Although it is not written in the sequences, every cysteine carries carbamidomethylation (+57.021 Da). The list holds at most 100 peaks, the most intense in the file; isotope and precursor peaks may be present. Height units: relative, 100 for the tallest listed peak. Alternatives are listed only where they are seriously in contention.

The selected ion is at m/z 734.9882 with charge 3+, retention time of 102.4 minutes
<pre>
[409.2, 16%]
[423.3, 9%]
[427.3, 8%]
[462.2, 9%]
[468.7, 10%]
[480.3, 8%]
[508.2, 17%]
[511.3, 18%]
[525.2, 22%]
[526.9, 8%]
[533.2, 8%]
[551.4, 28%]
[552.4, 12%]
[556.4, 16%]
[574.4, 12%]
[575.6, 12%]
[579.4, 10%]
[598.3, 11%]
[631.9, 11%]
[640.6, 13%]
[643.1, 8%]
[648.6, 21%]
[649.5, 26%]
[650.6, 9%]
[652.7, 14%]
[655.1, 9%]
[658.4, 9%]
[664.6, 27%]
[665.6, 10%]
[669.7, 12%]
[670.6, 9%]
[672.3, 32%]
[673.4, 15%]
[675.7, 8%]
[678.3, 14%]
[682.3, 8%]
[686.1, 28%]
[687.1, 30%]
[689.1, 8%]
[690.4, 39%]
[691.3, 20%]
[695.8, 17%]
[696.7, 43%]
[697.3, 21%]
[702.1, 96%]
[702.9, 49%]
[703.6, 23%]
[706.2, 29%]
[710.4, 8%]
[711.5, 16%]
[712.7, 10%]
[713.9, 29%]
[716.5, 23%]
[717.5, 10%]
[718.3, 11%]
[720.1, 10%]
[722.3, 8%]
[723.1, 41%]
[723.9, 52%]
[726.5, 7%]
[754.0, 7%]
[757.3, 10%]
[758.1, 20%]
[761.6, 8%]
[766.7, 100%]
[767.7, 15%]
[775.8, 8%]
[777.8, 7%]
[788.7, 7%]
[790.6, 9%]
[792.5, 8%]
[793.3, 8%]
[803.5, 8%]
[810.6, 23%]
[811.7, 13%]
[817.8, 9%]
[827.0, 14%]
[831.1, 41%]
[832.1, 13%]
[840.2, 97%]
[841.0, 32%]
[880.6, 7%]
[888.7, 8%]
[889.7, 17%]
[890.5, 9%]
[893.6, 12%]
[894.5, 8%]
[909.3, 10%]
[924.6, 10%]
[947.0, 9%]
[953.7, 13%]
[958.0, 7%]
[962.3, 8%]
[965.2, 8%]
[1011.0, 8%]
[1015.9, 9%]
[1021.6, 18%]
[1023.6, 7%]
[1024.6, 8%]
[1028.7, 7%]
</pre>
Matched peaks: {"423.3": "y3", "427.3": "b5-98", "525.2": "b5", "551.4": "y4", "552.4": "y4 iso1", "574.4": "b6-98", "649.5": "y10^2+", "664.6": "y5", "665.6": "y5 iso1", "672.3": "b6", "673.4": "b6 iso1", "702.1": "p-98^3+", "723.1": "y11^2+", "766.7": "y12^2+", "792.5": "y6", "827.0": "b14^2+", "840.2": "y13^2+", "880.6": "y14-18^2+", "889.7": "y14^2+", "893.6": "y7", "894.5": "y7 iso1", "1021.6": "y8"}
Rank 1: GSS[+79.9663]NVFSM[+15.9949]FEQTQIQEFK (50%); GS[+79.9663]SNVFSM[+15.9949]FEQTQIQEFK (45%)
The doubt is over which residue is modified.
Observed mass: 2201.943 Da

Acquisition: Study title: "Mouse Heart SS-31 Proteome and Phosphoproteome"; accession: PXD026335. Species: Mus musculus. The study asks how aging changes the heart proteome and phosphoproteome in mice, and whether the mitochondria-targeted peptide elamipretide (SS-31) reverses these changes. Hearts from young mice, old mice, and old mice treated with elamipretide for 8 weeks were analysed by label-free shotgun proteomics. Experimental condition: material: heart; extract: phosphopeptide enrichment (Fe-IMAC); method: LTQ Orbitrap Velos, CID ion trap MS/MS. Peptides were generated by digestion with trypsin. Fragmentation method: CID. Fragment m/z values are accurate only to about 0.5.